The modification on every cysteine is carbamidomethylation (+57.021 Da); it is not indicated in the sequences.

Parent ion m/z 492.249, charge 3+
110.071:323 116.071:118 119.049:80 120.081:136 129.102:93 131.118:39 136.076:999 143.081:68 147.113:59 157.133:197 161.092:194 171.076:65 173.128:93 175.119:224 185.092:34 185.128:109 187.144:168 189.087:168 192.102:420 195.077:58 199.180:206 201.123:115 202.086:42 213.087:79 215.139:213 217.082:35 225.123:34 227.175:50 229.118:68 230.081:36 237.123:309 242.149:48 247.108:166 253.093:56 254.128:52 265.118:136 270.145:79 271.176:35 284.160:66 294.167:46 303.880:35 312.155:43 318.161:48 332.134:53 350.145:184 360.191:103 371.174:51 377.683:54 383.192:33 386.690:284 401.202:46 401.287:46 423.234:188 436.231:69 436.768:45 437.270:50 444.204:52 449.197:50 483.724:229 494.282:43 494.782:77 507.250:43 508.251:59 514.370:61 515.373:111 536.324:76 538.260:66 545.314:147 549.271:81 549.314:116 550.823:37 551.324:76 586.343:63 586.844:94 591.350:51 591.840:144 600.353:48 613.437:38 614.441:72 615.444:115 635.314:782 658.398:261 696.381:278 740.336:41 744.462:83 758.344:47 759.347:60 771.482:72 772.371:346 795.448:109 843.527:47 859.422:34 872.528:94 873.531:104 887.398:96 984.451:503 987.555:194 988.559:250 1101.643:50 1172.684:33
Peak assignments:
y1 175.119
y3 423.234
y4 538.260
y5 635.314
y5++ 318.161
y6 772.371
y6++ 386.690
y7 887.398
y7++ 444.204
y8 984.451
y9++ 549.271
b2 265.118
y6-H2O++ 377.683
y8-H2O++ 483.724
b2-H2O 247.108
b3-H2O 360.191
a2 237.123
int(PD-CO) 185.092
int(TL-CO) 187.144
int(LI-CO) 199.180
int(PD) 213.087
int(TL) 215.139
int(LI) 227.175
int(DH) 253.093
int(PDH) 350.145
Imm-H 110.071
Imm-F 120.081
Imm-Y 136.076
ID: YTLIPDHPDFTR, 99%
Formula: C68H99N17O20
Monoisotopic mass: 1473.7252 Da
Explained intensity: 50%
Bond coverage: 9 of 11
Taxon: Homo sapiens
Neutral mass: 1473.725 Da
Probable co-eluting peptide: STVFLFNR, 2+, precursor 492.27. Ions: b2 189.087, y3 436.231, y4 549.314, y5 696.381, y6 795.448

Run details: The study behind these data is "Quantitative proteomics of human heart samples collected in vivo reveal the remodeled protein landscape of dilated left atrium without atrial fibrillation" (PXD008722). Taxonomy: Homo sapiens. Sample details: material: right atrium biopsy; clinical group: mitral valve regurgitation; fraction: 5. Digestion protease: trypsin. Recorded with HCD fragmentation (instrument: Q Exactive).